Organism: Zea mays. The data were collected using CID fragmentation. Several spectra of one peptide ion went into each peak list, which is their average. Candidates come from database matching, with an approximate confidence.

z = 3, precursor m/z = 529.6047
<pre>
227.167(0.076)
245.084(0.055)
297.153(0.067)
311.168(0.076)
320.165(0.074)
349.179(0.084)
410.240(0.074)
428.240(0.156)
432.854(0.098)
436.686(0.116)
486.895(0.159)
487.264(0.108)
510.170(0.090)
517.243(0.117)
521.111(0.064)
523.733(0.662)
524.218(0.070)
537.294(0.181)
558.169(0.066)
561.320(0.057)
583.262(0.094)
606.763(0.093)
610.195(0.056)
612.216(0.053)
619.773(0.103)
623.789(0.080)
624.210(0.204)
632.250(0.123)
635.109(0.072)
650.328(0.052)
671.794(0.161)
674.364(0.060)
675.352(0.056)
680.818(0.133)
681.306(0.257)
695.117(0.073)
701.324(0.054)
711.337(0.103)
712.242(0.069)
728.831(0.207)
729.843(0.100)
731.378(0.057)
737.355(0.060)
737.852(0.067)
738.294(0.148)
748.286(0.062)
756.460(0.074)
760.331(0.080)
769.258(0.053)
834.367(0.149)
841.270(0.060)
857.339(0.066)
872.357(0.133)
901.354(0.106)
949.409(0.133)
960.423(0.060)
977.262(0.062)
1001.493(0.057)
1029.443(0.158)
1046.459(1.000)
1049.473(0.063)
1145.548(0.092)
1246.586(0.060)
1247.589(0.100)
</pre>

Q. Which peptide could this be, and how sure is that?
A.
#1 ILNTVPDC(+57.02)HNLYK: near certain, 99%

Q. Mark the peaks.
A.
- y4, 537.294
- y5, 674.364
- y6, 834.367
- y7, 949.409
- y8, 1046.459
- y8^2, 523.733
- y9, 1145.548
- y10, 1246.586
- y10^2, 623.789
- y11^2, 680.818
- y12^2, 737.355
- b2, 227.167
- y8-NH3, 1029.443
- y11-H2O^2, 671.794
- y12-NH3^2, 728.831
- b9-NH3^2, 517.243
- LNTV internal, 428.240
- PDC(+57.02)H internal, 510.170
- PDC(+57.02)HN internal, 624.210
- y12^2+i, 737.852